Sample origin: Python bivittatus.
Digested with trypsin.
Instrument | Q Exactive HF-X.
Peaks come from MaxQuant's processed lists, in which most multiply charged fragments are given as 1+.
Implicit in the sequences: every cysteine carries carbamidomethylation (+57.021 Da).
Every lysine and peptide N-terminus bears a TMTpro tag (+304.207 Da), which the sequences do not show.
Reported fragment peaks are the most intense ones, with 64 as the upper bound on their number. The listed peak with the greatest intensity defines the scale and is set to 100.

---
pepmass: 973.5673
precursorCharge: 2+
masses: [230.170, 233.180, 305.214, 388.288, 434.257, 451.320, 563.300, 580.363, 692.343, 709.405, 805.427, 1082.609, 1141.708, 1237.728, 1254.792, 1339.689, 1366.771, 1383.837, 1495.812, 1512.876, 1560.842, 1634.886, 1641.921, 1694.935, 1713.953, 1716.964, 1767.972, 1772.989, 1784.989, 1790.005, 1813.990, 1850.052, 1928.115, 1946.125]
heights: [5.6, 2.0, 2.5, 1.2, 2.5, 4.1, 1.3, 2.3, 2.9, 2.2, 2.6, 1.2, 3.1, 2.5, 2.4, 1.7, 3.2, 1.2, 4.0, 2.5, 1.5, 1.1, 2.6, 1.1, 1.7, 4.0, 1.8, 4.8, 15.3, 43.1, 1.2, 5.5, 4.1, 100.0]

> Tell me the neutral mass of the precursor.
The calculation (m/z − 1.00728) × 2 returns 1945.120 Da.

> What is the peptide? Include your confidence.
EEEIKEEK
Match probability: 99%

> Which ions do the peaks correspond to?
cleaved tag (305.214); b1+ (434.257); y1+ (451.320); b2+ (563.300); y2+ (580.363); b3+ (692.343); y3+ (709.405); b4+ (805.427); y4+ (1141.708); b5+ (1237.728); y5+ (1254.792); b6+ (1366.771); y6+ (1383.837); b7+ (1495.812); y7+ (1512.876); precursor+ (1946.125)

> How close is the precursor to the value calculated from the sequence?
Against the calculated m/z of 973.5668, the error is +0.6 ppm.

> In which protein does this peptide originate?
Titin (TTN, A0A9F5I8Y1), residues 31253 to 31260.

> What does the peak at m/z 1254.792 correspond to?
For m/z 1254.792, the assignment is y5+: the last 5 residues (IKEEK), charge 1+.